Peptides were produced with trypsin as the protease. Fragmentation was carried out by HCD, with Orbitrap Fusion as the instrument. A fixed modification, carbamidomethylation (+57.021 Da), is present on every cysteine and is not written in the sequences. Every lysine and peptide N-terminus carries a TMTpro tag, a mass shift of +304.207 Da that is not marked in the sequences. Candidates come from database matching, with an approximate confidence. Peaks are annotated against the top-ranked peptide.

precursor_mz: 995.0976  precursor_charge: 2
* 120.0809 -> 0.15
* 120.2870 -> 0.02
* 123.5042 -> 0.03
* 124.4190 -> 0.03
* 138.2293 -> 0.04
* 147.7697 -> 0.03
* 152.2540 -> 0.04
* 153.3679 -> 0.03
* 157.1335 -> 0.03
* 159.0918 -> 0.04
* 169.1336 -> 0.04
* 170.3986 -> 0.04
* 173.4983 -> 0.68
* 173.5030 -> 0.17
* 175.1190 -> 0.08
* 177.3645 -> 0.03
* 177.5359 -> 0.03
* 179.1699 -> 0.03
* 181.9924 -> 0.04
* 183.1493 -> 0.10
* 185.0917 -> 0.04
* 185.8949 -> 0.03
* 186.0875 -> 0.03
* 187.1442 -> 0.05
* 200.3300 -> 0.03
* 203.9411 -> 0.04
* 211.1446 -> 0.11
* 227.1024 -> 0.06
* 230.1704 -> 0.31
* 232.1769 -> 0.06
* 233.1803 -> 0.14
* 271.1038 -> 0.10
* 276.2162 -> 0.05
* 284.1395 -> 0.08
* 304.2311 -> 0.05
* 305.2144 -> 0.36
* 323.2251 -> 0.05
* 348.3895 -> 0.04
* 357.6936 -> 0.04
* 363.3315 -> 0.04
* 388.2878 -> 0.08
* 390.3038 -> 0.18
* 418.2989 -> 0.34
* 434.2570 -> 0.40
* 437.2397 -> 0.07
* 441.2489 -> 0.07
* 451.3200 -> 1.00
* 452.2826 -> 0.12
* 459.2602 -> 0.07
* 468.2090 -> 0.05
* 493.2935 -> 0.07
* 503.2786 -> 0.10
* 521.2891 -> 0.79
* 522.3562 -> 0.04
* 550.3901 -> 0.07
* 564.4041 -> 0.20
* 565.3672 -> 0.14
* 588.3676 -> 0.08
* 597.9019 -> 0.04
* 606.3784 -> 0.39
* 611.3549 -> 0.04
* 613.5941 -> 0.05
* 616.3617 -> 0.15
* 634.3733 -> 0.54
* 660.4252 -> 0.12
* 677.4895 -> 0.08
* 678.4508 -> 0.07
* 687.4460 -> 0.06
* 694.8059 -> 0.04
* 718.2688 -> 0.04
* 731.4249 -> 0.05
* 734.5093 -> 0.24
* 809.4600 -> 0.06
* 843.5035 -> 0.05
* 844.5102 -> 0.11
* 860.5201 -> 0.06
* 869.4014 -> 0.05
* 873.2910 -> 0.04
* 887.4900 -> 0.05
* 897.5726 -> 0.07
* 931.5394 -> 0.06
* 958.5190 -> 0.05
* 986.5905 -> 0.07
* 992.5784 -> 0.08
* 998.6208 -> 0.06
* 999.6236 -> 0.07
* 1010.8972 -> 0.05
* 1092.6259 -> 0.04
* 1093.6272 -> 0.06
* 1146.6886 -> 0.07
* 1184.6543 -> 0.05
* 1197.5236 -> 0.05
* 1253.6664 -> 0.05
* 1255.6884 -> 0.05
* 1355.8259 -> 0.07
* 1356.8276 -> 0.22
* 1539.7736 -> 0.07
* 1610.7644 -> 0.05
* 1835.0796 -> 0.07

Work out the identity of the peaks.
120.0809 is Imm-F, 183.1493 is internal IP-CO, 211.1446 is internal IP, 305.2144 is cleaved tag, 434.2570 is b1+, 451.3200 is y1+, 459.2602 is internal PLFT, 493.2935 is a2+, 503.2786 is b2-H2O+, 521.2891 is b2+, 564.4041 is y2+, 606.3784 is a3+, 616.3617 is b3-H2O+, 634.3733 is b3+, 677.4895 is y3+, 731.4249 is b4+, 734.5093 is y4+, 844.5102 is b5+, 897.5726 is y5+, 986.5905 is p-NH3++, 998.6208 is y6+, 999.6236 is y6+ iso1, 1092.6259 is b7+, 1093.6272 is b7+ iso1, 1255.6884 is b8+, 1355.8259 is y9+

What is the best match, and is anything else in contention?
ESIPLFTYGLIK (confident, 99%)

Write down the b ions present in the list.
b1, b2, b3, b4, b5, b7 and b8.

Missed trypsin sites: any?
No.